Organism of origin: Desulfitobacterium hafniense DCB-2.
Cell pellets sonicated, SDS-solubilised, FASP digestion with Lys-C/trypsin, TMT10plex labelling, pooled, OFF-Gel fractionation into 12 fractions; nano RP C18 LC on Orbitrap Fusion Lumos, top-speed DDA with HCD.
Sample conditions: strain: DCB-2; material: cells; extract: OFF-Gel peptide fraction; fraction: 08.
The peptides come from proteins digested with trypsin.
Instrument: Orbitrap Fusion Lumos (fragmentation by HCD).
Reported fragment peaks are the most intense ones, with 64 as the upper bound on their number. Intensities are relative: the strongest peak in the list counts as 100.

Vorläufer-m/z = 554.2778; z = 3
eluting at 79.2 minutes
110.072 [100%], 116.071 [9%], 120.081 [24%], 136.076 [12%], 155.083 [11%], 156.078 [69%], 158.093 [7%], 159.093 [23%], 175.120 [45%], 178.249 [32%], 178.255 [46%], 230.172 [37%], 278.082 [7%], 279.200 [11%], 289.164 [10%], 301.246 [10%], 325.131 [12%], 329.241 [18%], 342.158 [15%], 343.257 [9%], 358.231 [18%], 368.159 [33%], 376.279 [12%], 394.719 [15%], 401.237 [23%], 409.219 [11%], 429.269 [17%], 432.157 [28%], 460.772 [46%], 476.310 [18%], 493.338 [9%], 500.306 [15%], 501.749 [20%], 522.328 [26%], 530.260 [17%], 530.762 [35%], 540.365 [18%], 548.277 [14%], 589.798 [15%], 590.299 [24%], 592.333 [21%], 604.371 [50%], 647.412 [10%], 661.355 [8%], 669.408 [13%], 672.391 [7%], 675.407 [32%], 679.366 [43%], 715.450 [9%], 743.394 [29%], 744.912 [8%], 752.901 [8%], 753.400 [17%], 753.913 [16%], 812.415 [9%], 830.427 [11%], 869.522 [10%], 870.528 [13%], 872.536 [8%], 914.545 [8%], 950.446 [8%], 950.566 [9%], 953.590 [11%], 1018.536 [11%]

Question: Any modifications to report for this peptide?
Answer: Yes. What should be reported: a TMT 6/10/11-plex tag on the N-terminus.

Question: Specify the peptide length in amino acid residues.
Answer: It has 12 residues.

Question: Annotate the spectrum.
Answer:
110.072,imm H
120.081,imm F
136.076,imm Y
156.078,y1
159.093,imm W
230.172,tag ion
342.158,y2
358.231,b1
429.269,b2
501.749,b7²⁺
530.260,b8²⁺
548.277,precursor-H2O³⁺
592.333,b3
661.355,b4-H2O
679.366,b4

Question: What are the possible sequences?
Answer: (+229.16)-QAYSHEGGFLWH, probability 99%